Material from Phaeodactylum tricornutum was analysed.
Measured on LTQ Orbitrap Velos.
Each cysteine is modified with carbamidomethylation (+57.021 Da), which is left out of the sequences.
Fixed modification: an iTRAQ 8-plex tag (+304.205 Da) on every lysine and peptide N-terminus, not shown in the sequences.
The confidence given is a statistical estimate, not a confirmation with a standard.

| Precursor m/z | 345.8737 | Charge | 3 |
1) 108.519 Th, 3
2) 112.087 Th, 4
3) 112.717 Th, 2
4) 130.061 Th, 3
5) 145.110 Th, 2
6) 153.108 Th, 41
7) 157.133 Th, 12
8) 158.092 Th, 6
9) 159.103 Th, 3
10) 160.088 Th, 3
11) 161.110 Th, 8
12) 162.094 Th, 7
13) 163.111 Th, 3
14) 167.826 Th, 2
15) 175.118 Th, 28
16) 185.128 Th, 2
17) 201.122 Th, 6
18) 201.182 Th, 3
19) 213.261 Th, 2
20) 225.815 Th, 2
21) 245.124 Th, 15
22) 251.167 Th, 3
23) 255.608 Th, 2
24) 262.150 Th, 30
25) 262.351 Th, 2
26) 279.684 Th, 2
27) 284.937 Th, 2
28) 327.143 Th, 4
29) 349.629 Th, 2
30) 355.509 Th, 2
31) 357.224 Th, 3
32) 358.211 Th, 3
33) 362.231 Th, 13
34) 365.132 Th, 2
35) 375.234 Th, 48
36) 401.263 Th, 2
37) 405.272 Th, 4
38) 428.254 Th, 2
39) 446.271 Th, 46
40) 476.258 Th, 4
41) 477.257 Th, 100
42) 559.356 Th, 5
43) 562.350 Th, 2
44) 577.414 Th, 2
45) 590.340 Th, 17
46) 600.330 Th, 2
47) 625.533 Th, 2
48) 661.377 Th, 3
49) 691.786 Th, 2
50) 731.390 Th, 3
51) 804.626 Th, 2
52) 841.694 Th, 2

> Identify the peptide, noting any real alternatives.
GDLAISR
Estimated confidence: 0.99

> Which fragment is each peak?
175.118 is y1, 262.150 is y2, 375.234 is y3, 446.271 is y4, 559.356 is y5, 362.231 is b1, 477.257 is b2, 590.340 is b3, 661.377 is b4, 158.092 is y1-NH3, 245.124 is y2-NH3, 357.224 is y3-H2O, 358.211 is y3-NH3, 428.254 is y4-H2O, 562.350 is a3, 157.133 is internal-LA-CO, 185.128 is internal-LA, 201.122 is internal-IS, 112.087 is R-NH3 immonium

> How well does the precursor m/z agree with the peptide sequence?
The calculated m/z comes out at 345.8748, for an error of -3.3 ppm.

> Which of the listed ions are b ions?
b1, b2, b3 and b4.

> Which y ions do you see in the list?
y1, y2, y3, y4 and y5.

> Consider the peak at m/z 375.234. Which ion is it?
The ion at m/z 375.234 is y3, corresponding to the last 3 residues (ISR), charge 1+.